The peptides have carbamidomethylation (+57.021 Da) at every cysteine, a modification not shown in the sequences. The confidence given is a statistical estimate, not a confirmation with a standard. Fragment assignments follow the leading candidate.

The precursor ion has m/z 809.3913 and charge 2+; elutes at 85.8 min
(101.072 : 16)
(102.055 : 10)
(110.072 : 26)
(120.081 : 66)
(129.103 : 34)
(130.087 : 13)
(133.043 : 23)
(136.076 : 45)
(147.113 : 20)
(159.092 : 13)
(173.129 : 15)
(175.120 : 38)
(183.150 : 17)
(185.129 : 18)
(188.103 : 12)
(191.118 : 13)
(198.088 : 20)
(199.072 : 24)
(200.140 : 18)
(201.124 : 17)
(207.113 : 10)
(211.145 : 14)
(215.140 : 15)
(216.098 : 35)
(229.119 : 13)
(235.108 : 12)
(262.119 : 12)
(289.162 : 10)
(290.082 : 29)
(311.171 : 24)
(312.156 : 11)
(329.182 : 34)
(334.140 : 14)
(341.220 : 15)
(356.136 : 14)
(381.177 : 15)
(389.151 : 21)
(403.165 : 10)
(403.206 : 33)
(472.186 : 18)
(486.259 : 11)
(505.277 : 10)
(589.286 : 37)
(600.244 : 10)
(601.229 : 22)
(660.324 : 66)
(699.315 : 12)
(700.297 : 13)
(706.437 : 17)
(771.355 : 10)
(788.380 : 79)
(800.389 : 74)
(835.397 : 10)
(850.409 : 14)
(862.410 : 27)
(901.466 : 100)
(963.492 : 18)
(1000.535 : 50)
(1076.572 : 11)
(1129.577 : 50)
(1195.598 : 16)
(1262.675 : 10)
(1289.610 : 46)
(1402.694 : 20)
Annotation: 175.120 y1 | 289.162 y2 | 403.206 y3 | 589.286 y4 | 660.324 y5 | 788.380 y6 | 901.466 y7 | 1000.535 y8 | 1129.577 y9 | 1289.610 y10 | 1402.694 y11 | 216.098 b2 | 329.182 b3 | 771.355 y6-NH3 | 198.088 b2-H2O | 199.072 b2-NH3 | 311.171 b3-H2O | 312.156 b3-NH3 | 472.186 b4-NH3 | 600.244 b5-H2O | 601.229 b5-NH3 | 699.315 b6-H2O | 700.297 b6-NH3 | 101.072 a1 | 188.103 a2 | 800.389 p-H2O 2+ | 173.129 internal-SL-CO | 201.124 internal-SL | 229.119 internal-EV | 290.082 internal-CE | 341.220 internal-VLQ | 389.151 internal-CEV | 403.165 internal-LCE | 102.055 Imm-E | 133.043 Imm-C(cam) | 159.092 Imm-W
Best hit: QSLCEVLQAWNNR (firm)
Calculated mass: 1616.7729 Da | Precursor mass error: -3.0 ppm | Share of listed intensity explained: 66% | Taxon: Homo sapiens | Order taken from the database: Q1-S2

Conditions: The analysed material came from Homo sapiens. Sample details: material: bladder tissue; method: LC-MS/MS, Q Exactive HF. Proteolysis: trypsin. The spectra were recorded with HCD fragmentation.